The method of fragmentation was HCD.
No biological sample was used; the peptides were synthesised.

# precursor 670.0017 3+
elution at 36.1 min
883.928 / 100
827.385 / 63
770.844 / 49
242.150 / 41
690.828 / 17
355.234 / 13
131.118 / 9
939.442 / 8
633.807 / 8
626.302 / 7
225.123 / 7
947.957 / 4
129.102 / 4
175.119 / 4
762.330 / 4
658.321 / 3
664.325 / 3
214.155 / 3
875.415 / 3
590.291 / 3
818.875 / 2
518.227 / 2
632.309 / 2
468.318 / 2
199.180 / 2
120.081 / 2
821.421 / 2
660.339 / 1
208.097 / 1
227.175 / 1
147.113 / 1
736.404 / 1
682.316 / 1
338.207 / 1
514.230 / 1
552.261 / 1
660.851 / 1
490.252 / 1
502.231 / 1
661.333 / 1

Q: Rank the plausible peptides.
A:
  LQILC[+57.0215]NSAENELRYER | 0.99

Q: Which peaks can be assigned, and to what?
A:
175.119 → y(1)
736.404 → y(5)
490.252 → y(7)++
590.291 → y(9)++
633.807 → y(10)++
690.828 → y(11)++
770.844 → y(12)++
827.385 → y(13)++
883.928 → y(14)++
947.957 → y(15)++
632.309 → y(15)+++
242.150 → b(2)
355.234 → b(3)
468.318 → b(4)
682.316 → y(11)-NH3++
762.330 → y(12)-NH3++
818.875 → y(13)-NH3++
875.415 → y(14)-NH3++
939.442 → y(15)-NH3++
225.123 → b(2)-NH3
338.207 → b(3)-NH3
214.155 → a(2)
664.325 → precursor-NH3+++
199.180 → internal IL-CO
227.175 → internal IL